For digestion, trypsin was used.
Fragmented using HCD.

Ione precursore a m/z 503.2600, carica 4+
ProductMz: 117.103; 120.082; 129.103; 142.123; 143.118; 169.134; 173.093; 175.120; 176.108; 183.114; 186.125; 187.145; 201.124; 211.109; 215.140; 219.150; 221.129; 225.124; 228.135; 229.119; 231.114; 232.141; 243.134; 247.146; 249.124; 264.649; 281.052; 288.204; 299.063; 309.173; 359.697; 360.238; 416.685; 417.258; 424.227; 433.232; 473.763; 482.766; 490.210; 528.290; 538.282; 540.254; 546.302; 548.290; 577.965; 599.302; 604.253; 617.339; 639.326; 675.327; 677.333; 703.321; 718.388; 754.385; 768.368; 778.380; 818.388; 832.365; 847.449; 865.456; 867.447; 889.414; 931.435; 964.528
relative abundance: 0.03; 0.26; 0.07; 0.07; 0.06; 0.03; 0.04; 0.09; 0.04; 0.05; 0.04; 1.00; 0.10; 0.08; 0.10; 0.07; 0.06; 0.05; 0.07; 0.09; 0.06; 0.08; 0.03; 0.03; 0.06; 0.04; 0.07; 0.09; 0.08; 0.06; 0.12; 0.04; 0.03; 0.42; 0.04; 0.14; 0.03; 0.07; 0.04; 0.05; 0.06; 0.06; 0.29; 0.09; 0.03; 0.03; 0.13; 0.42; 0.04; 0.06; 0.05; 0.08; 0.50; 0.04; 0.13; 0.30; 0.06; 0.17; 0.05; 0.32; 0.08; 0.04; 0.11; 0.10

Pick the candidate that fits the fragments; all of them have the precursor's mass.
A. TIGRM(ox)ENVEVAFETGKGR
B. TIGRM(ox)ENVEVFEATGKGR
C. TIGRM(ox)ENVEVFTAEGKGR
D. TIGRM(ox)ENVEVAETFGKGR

C = TIGRM(ox)ENVEVFTAEGKGR.

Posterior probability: 0.99
Peaks accounted for: {"120.082": "immonium F", "173.093": "int. TA", "175.120": "y(1)+", "186.125": "int. GK", "187.145": "a(2)+", "201.124": "int. VE-CO", "211.109": "int. VE-H2O", "215.140": "b(2)+", "219.150": "int. VF-CO", "221.129": "int. FT-CO", "229.119": "int. VE", "231.114": "int. FT-H2O", "232.141": "y(2)+", "247.146": "int. VF", "249.124": "int. FT", "264.649": "y(5)-H2O++", "309.173": "y(6)++", "359.697": "y(7)++", "360.238": "y(3)+", "417.258": "y(4)+", "424.227": "y(8)-H2O++", "433.232": "y(8)++", "473.763": "y(9)-H2O++", "482.766": "y(9)++", "490.210": "int. GRM(ox)E", "528.290": "y(5)-H2O+", "538.282": "y(10)-H2O++", "546.302": "y(5)+", "599.302": "y(16)+++", "617.339": "y(6)+", "718.388": "y(7)+", "754.385": "b(7)-CH4SO+", "818.388": "b(7)+", "847.449": "y(8)-H2O+", "865.456": "y(8)+", "964.528": "y(9)+"}